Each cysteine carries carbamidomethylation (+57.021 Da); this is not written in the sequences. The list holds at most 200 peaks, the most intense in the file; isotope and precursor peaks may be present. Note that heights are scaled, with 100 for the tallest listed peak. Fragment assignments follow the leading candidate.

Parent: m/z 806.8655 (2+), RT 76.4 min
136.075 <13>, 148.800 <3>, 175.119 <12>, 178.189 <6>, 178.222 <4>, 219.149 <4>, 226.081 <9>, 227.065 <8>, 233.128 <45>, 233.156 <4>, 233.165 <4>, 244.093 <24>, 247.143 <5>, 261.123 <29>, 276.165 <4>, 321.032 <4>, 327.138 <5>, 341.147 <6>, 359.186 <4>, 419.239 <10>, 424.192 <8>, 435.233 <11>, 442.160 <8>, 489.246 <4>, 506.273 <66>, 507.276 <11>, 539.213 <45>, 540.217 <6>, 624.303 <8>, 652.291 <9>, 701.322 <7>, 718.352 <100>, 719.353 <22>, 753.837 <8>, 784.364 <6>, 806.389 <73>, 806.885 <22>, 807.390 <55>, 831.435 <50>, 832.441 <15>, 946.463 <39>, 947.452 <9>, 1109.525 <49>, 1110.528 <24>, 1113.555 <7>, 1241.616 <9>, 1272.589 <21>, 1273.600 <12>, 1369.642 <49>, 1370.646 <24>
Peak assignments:
| m/z | ion |
|---|---|
| 136.075 | imm. Y |
| 175.119 | y1 |
| 226.081 | b2-H2O |
| 227.065 | b2-NH3 |
| 233.128 | internal-PY-CO |
| 244.093 | b2 |
| 261.123 | internal-PY |
| 341.147 | b3 |
| 435.233 | y3 |
| 442.160 | internal-YYD |
| 489.246 | y4-NH3 |
| 506.273 | y4 |
| 507.276 | y4 13C |
| 539.213 | internal-PYYD |
| 540.217 | internal-PYYD 13C |
| 701.322 | y6-NH3 |
| 718.352 | y6 |
| 719.353 | y6 13C |
| 831.435 | y7 |
| 832.441 | y7 13C |
| 946.463 | y8 |
| 1109.525 | y9 |
| 1110.528 | y9 13C |
| 1272.589 | y10 |
| 1273.600 | y10 13C |
| 1369.642 | y11 |
| 1370.646 | y11 13C |
Potential peptides:
#1 DQPYYDIPDAPYR - confident
Mods: none
Formula: C74H101N17O24
Precursor error: -2.5 ppm
Organism: Homo sapiens
Observed mass: 1611.716 Da

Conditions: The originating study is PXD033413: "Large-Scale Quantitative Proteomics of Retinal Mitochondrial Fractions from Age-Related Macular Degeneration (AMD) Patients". Sample origin: Homo sapiens. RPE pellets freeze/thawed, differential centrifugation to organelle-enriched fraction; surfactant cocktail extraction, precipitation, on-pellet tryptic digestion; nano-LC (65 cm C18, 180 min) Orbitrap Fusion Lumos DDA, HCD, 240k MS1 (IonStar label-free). The sample: material: retinal pigment epithelium, organelle-enriched fraction; clinical group: no AMD (Minnesota Grading System stage 1). Digestion: trypsin. Spectra were acquired on Orbitrap Fusion Lumos.